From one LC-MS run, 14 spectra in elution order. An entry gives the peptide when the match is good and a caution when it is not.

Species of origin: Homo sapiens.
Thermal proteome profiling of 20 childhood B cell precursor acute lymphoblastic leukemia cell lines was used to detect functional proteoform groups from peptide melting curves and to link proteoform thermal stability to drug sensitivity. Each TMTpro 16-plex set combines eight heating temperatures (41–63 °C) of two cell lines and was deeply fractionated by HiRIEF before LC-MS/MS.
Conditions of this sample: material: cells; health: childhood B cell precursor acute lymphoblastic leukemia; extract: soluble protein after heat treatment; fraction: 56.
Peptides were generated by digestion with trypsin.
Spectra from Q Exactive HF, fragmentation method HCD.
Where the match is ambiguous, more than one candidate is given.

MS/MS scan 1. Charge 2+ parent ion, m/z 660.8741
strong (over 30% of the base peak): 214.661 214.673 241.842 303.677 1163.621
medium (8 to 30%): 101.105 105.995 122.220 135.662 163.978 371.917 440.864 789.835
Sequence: no reliable match

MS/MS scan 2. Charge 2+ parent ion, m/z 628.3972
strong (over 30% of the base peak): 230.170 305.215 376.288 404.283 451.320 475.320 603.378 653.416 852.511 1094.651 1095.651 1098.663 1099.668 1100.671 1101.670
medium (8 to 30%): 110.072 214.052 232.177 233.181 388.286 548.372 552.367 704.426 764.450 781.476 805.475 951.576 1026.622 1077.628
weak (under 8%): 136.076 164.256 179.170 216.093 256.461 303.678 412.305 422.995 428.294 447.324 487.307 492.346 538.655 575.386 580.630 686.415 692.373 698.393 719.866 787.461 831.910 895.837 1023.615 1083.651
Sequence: (tmtpro)-GLGATTK(tmtpro) (confidence 35%)
Fragment ions: 305.215: tag ion; 447.324: a2; 451.320: y1; 475.320: b2; 552.367: y2; 575.386: a4; 603.378: b4; 653.416: y3; 686.415: b5-H2O; 704.426: b5; 764.450: y5-NH3; 781.476: y5; 787.461: b6-H2O; 805.475: b6

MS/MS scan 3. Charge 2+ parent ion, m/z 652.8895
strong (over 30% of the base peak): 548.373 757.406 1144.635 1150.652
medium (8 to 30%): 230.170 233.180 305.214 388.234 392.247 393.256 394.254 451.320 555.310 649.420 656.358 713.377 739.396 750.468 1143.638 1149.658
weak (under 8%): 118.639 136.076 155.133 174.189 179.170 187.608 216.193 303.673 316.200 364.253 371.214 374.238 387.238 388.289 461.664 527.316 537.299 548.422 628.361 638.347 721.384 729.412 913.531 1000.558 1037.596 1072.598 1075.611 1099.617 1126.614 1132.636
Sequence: unknown

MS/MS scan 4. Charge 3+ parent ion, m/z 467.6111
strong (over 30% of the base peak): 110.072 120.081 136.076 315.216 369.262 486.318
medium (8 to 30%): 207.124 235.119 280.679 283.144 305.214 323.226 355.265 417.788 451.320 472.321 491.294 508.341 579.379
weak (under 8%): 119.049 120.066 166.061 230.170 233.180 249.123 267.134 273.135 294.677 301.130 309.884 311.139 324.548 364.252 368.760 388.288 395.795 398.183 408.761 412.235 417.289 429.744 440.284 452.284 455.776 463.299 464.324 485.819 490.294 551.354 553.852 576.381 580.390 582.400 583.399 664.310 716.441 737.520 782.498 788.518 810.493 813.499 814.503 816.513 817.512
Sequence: (tmtpro)-WPPHAGK(tmtpro) (confidence 80%)
Fragment ions: 110.072: immonium H; 305.214: tag ion; 451.320: y1; 455.776: y6 2+; 463.299: a1; 491.294: b1; 508.341: y2; 579.379: y3; 716.441: y4; 813.499: y5

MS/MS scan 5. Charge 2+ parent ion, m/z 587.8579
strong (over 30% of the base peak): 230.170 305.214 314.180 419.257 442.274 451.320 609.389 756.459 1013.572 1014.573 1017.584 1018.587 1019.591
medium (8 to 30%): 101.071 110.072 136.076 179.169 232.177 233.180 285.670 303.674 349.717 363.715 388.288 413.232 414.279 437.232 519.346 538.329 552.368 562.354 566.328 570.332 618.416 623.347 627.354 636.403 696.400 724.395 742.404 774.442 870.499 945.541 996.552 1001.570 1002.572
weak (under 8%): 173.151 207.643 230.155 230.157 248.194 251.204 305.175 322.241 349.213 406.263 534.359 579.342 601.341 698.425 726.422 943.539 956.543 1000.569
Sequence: no peptide assigned

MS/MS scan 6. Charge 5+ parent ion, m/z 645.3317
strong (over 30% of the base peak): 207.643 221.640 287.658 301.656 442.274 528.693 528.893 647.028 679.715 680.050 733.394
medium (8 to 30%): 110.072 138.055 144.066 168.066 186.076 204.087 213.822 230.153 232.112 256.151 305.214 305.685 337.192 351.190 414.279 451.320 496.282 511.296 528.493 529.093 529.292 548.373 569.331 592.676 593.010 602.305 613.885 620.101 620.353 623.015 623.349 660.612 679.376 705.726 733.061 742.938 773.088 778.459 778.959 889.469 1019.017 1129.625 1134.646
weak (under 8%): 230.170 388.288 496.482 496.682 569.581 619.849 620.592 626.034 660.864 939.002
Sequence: no confident match

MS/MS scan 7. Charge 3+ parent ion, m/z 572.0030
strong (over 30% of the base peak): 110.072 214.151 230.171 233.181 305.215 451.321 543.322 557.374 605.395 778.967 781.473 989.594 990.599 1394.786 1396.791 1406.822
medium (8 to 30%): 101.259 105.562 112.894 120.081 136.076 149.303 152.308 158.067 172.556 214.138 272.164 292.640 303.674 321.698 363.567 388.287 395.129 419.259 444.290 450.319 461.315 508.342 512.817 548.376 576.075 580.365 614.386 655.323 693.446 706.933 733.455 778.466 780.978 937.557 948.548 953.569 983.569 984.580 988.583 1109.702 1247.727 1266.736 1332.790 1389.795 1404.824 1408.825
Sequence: no confident match

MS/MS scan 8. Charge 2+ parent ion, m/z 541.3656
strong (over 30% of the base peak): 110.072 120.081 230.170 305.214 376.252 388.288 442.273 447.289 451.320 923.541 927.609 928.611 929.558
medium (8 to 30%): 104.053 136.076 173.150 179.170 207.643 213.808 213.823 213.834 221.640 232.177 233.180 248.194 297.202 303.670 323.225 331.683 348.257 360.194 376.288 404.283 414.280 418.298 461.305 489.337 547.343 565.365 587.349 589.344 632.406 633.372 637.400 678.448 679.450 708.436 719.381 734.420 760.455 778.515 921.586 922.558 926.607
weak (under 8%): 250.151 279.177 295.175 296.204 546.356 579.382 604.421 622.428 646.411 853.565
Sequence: unknown

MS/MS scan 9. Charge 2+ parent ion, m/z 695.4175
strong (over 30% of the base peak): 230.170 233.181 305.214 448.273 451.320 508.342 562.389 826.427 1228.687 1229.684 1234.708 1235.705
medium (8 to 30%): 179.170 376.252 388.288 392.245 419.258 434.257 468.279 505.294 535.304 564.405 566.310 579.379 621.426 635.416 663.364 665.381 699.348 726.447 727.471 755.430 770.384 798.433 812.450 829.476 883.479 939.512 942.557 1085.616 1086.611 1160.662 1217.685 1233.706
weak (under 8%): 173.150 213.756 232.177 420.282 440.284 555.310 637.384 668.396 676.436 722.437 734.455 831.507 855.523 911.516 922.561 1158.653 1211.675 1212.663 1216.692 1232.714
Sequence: (tmtpro)-YSLSPSK(tmtpro) (confidence 60%)
Fragment ions: 305.214: tag ion; 440.284: a1; 451.320: y1; 468.279: b1; 555.310: b2; 668.396: b3; 722.437: y4; 755.430: b4; 911.516: a6; 922.561: y6; 939.512: b6

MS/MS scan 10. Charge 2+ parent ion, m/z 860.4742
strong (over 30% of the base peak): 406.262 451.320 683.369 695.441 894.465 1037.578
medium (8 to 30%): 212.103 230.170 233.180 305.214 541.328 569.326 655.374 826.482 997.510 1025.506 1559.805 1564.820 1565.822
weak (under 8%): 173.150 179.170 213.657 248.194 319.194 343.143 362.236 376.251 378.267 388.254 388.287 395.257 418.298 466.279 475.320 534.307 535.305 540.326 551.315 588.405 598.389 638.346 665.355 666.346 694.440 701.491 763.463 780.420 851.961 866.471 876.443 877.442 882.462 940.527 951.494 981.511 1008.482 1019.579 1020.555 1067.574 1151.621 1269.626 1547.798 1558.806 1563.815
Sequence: unknown

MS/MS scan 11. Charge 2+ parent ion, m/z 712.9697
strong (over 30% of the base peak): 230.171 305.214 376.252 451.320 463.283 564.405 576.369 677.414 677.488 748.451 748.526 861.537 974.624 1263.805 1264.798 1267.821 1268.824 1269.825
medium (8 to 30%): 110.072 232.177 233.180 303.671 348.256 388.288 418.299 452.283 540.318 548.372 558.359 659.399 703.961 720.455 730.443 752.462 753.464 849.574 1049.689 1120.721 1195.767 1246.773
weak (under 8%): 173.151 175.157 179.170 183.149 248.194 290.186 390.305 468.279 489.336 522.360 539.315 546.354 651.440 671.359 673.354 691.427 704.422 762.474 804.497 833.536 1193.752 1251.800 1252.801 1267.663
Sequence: (ac)-TK(tmtpro)TALLK(tmtpro) (confidence 80%)
Fragment ions: 305.214: tag ion; 451.320: y1; 548.372: a2; 558.359: b2-H2O; 564.405: y2; 576.369: b2; 659.399: b3-H2O; 677.414: b3; 677.488: y3; 703.961: prec-H2O 2+; 720.455: a4; 730.443: b4-H2O; 748.451: b4; 748.526: y4; 833.536: a5; 849.574: y5; 861.537: b5; 974.624: b6

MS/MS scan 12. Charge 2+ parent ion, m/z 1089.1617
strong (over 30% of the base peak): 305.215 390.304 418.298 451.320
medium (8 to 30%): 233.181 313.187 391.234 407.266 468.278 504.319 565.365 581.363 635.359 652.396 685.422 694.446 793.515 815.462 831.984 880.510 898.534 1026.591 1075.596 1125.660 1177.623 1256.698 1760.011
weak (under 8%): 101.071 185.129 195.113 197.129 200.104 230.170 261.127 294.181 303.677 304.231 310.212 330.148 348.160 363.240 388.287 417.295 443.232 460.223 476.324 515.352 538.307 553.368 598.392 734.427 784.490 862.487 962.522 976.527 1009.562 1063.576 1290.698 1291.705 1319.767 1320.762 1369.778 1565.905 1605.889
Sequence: (tmtpro)-IPPPVIMVQNVSFK(tmtpro) (confidence 90%)
Fragment ions: 101.071: immonium Q; 195.113: internal PP; 197.129: internal PV; 294.181: internal PPV; 305.215: tag ion; 310.212: internal PVI; 390.304: a1; 391.234: internal PPPV; 407.266: internal PPVI; 418.298: b1; 451.320: y1; 504.319: internal PPPVI; 515.352: b2; 538.307: internal PPVIM; 581.363: y2-NH3; 598.392: y2; 635.359: internal PPPVIM; 685.422: y3; 784.490: y4; 831.984: y12 2+; 880.510: y13 2+; 898.534: y5; 1009.562: y6-NH3; 1026.591: y6; 1125.660: y7; 1256.698: y8; 1369.778: y9; 1565.905: y11; 1760.011: y13

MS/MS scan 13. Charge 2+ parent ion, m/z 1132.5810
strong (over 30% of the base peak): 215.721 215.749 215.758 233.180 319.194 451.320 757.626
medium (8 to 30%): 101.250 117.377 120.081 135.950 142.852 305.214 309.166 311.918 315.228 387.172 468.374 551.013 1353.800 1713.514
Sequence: not identified

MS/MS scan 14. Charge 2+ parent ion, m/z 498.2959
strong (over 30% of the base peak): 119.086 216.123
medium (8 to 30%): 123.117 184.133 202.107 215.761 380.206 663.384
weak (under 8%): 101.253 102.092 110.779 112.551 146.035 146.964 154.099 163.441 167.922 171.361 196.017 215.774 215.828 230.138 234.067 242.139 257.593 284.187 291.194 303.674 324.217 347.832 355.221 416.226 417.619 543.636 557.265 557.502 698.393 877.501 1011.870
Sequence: no confident match